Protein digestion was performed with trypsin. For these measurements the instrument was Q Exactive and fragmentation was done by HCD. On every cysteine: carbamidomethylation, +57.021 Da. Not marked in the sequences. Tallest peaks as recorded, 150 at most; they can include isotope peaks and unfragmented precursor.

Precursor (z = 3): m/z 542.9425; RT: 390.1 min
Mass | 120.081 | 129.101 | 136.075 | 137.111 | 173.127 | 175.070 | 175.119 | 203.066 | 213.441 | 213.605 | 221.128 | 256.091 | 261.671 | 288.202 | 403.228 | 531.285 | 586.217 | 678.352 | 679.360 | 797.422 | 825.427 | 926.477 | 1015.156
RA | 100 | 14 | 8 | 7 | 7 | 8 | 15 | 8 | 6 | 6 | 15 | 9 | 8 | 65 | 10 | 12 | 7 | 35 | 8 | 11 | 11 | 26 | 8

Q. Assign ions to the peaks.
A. y1 +R 175.119; y2 +I 288.202; y3 +D 403.228; y4 +Q 531.285; y5 +F 678.352; y6 +F 825.427; y7 +T 926.477; b2 +DS 203.066; b3-H2O 256.091; a2 175.070; imm. F 120.081; y5 M+1 679.360

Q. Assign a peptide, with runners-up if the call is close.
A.
* DSAQSLVTFFQDIR - 99%

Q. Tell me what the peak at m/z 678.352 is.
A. mz=678.352; ion=y5; description=the last 5 residues (FQDIR), charge 1+

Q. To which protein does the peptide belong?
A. Mitochondrial proton/calcium exchanger protein (TRIADDRAFT_60795, B3S8Z2, Trichoplax adhaerens), residues 324 to 337.

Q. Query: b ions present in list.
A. b2.

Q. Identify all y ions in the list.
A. y1, y2, y3, y4, y5, y6 and y7.